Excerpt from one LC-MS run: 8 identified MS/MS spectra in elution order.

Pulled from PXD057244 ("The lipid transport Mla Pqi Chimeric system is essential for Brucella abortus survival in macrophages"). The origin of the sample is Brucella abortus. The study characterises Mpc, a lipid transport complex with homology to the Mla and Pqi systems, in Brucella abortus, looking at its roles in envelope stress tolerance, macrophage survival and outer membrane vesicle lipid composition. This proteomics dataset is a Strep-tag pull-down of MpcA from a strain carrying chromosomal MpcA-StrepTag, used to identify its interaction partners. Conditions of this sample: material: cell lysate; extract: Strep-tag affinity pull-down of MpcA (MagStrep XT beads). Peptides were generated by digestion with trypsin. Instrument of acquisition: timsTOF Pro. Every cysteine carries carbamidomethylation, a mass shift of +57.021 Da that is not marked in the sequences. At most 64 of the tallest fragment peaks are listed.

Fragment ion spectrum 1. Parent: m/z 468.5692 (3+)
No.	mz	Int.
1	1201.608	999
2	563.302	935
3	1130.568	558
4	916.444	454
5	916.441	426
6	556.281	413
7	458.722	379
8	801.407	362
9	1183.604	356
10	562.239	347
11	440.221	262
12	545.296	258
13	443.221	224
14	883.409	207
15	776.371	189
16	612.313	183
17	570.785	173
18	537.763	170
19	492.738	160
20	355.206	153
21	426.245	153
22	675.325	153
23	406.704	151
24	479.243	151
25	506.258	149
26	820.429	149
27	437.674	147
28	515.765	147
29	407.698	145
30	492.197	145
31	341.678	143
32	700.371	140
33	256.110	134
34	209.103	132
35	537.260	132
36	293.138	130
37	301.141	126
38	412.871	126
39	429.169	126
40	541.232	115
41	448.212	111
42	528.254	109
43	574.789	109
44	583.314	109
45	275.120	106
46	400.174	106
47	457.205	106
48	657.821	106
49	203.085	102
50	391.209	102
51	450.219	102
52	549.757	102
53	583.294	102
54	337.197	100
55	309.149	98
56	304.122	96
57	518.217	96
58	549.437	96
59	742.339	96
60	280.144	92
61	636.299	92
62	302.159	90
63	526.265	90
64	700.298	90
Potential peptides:
1) AMATLDTHHAHAK (confident)
Modified residues: none; Formula: C59H94N20O18S; Bonds covered: 8 of 12
Annotation: 355.206 [y3+ +HAK]; 426.245 [y4+ +A]; 563.302 [y5+ +H]; 700.371 [y6+ +H]; 801.407 [y7+ +T]; 916.441 [y8+ +D]; 458.722 [y8++]; 1130.568 [y10+ +TL]; 1201.608 [y11+ +A]; 203.085 [b2+ +AM]; 337.197 [y3-H2O+]; 506.258 [y9-H2O++]; 1183.604 [y11-H2O+]; 657.821 [y12-H2O++]; 256.110 [b3-H2O+]

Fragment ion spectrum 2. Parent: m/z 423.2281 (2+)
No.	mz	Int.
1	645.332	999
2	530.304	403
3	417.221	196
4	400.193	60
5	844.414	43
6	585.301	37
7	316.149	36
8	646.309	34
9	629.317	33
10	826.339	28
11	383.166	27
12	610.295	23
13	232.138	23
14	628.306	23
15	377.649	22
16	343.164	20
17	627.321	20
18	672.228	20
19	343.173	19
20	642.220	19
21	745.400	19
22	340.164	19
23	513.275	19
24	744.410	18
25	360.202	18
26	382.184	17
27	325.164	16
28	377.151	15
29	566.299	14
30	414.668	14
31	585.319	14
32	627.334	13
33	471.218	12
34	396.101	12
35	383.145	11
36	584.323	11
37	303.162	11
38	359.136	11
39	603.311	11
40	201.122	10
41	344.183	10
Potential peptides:
1) TVDLGQGR (confident)
Modified residues: none; Formula: C34H60N12O13; Bonds covered: 6 of 7
Annotation: 232.138 [y2+ +GR]; 360.202 [y3+ +Q]; 417.221 [y4+ +G]; 530.304 [y5+ +L]; 645.332 [y6+ +D]; 744.410 [y7+ +V]; 201.122 [b2+ +TV]; 316.149 [b3+ +D]; 343.173 [y3-NH3+]; 400.193 [y4-NH3+]; 513.275 [y5-NH3+]; 627.321 [y6-H2O+]; 628.306 [y6-NH3+]

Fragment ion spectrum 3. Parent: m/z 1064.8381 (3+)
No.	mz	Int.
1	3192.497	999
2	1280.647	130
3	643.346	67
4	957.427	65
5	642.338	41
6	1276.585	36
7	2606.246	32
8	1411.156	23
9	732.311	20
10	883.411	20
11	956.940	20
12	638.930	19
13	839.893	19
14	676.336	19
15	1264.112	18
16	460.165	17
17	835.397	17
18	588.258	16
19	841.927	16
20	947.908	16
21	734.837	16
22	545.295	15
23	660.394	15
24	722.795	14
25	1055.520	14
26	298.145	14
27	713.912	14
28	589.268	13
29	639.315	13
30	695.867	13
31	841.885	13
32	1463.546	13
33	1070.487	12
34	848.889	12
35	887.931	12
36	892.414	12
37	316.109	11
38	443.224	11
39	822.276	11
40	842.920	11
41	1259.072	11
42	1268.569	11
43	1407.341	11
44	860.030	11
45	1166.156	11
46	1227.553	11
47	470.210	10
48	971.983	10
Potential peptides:
1) NSEEKPGTNPAEQQSVSEPQNEAVPTAPEK (probable)
Modified residues: none; Formula: C132H210N38O54; Bonds covered: 10 of 29
Annotation: 545.295 [y5+]; 642.338 [y6+ +P]; 1055.520 [y10+]; 1280.647 [y12+ +PQ]; 841.927 [y16++]; 460.165 [b4+]; 588.258 [b5+ +K]; 957.427 [b9+]; 848.889 [b16++]; 892.414 [b17++ +S]; 956.940 [b18++ +E]; 470.210 [b9-H2O++]; 839.893 [b16-H2O++]; 883.411 [b17-H2O++]; 947.908 [b18-H2O++]; 3192.497 [precursor+]; 443.224 [int. QQSV]

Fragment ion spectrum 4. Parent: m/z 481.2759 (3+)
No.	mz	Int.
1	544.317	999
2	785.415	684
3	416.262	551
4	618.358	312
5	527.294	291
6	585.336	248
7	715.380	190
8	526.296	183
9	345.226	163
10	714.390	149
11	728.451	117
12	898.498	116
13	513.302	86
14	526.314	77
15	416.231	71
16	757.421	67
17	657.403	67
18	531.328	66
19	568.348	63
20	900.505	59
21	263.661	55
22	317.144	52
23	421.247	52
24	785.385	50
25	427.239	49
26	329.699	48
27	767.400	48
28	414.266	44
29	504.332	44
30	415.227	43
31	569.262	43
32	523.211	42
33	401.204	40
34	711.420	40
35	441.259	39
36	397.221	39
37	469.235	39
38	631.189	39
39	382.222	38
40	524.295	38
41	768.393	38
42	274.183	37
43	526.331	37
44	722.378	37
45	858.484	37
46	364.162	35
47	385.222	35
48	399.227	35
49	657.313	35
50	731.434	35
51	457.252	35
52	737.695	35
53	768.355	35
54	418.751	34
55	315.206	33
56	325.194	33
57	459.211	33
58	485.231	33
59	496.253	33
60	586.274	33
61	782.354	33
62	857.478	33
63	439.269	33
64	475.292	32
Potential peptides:
1) KANVTAEAIQAAVR (confident)
Modified residues: none; Formula: C61H108N20O20; Bonds covered: 7 of 13
Annotation: 274.183 [y2+ +VR]; 345.226 [y3+ +A]; 416.262 [y4+ +A]; 544.317 [y5+ +Q]; 657.403 [y6+ +I]; 728.451 [y7+ +A]; 857.478 [y8+ +E]; 585.336 [b6+]; 714.390 [b7+ +E]; 785.415 [b8+ +A]; 898.498 [b9+ +I]; 399.227 [y4-NH3+]; 527.294 [y5-NH3+]; 711.420 [y7-NH3+]; 767.400 [b8-H2O+]; 768.393 [b8-NH3+]; 757.421 [a8+]; 401.204 [int. VTAE]; 858.484 [y8+ 13C]

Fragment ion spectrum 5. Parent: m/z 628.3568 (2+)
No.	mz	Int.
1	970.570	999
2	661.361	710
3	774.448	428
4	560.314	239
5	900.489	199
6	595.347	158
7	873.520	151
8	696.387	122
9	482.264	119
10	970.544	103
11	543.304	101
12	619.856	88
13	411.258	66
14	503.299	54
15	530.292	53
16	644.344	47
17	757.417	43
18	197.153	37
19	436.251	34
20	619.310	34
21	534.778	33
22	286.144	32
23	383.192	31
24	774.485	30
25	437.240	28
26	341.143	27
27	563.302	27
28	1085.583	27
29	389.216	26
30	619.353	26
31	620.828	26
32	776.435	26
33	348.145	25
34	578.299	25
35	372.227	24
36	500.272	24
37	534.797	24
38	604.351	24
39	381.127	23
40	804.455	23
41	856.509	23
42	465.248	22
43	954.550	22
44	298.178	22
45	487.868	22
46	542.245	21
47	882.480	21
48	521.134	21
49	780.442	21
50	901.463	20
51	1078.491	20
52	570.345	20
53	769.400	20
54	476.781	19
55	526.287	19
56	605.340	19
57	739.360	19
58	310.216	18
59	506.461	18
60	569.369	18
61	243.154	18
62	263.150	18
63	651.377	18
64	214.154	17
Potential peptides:
1) GLDPVITGQLSR (confident)
Modified residues: none; Formula: C54H94N16O18; Bonds covered: 7 of 11
Annotation: 503.299 [y4+]; 560.314 [y5+ +G]; 661.361 [y6+ +T]; 774.448 [y7+ +I]; 873.520 [y8+ +V]; 970.570 [y9+ +P]; 1085.583 [y10+ +D]; 543.304 [y10++]; 286.144 [b3+ +GLD]; 383.192 [b4+ +P]; 482.264 [b5+ +V]; 595.347 [b6+ +I]; 696.387 [b7+ +T]; 644.344 [y6-NH3+]; 757.417 [y7-NH3+]; 476.781 [y9-H2O++]; 534.797 [y10-NH3++]; 619.353 [precursor-H2O++]; 411.258 [int. PVIT]

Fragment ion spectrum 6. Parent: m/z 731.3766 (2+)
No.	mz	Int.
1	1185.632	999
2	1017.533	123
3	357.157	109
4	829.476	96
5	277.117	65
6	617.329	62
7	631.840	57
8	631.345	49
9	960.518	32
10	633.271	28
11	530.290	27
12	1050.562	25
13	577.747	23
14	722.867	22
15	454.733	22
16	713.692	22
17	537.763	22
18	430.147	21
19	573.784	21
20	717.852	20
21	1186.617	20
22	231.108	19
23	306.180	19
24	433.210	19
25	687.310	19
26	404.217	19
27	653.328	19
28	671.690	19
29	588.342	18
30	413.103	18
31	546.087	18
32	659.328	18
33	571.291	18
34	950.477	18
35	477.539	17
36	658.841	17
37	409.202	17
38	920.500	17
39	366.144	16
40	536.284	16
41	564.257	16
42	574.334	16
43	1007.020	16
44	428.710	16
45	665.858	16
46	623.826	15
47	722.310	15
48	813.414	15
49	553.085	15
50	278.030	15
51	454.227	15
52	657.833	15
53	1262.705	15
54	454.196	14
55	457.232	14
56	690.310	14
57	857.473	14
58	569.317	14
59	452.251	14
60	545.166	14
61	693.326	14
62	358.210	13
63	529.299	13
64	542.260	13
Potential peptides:
1) FEPAGMVIGNDAIK (probable)
Modified residues: none; Formula: C65H104N16O20S; Bonds covered: 6 of 13
Annotation: 617.329 [y6+]; 829.476 [y8+ +VI]; 960.518 [y9+ +M]; 1017.533 [y10+ +G]; 1185.632 [y12+ +PA]; 657.833 [y13++ +E]; 277.117 [b2+ +FE]; 633.271 [b6+]; 536.284 [y11-NH3++]; 722.867 [precursor-NH3++]; 357.157 [int. PAGM]

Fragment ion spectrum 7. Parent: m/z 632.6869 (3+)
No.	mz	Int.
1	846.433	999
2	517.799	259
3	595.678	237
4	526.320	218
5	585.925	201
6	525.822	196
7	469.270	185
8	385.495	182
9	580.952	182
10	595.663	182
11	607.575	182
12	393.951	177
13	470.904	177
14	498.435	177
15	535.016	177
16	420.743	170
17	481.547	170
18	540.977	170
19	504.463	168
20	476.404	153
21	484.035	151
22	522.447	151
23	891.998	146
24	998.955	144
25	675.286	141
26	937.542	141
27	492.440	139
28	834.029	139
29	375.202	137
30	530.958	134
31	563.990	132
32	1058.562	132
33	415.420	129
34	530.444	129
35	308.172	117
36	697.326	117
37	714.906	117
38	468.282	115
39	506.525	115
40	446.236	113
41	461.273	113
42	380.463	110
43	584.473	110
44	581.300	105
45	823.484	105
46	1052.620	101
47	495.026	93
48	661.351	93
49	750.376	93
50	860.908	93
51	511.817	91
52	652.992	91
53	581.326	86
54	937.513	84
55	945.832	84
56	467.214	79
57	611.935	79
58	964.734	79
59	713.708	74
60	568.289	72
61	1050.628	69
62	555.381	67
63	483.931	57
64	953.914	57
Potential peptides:
1) IPQELLDKLPPAAAYEK (probable)
Modified residues: none; Formula: C88H142N20O26; Bonds covered: 7 of 16
Annotation: 581.300 [y5+]; 375.202 [y7++ +PA]; 846.433 [y8+ +P]; 714.906 [y13++]; 891.998 [y16++ +PQE]; 581.326 [b5+]; 937.542 [b8+ +LDK]; 469.270 [b8++]; 1050.628 [b9+ +L]; 525.822 [b9++]; 526.320 [b9++ 13C]

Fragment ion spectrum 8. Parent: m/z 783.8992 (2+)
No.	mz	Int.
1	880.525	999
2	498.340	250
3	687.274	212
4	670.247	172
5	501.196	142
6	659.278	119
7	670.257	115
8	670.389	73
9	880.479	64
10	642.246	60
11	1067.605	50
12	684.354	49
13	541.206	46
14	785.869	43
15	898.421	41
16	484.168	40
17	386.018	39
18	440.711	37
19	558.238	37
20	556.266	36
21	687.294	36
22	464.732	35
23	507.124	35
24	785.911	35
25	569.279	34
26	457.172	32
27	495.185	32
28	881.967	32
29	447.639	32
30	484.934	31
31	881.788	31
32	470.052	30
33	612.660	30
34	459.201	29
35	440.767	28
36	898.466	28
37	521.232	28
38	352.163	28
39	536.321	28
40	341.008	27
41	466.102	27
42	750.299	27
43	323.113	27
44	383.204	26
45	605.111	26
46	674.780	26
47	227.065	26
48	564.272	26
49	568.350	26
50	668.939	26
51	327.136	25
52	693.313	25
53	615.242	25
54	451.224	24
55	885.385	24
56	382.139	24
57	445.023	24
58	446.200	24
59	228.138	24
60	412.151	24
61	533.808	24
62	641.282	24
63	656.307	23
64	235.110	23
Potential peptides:
1) AENDAWPLGDPILR (probable)
Modified residues: none; Formula: C70H107N19O22; Bonds covered: 4 of 13
Annotation: 498.340 [y4+]; 670.389 [y6+ +GD]; 880.525 [y8+ +PL]; 440.767 [y8++]; 533.808 [y9++ +W]; 501.196 [b5+]; 687.274 [b6+ +W]; 412.151 [b4-H2O+]; 484.168 [b5-NH3+]; 670.247 [b6-NH3+]; 659.278 [a6+]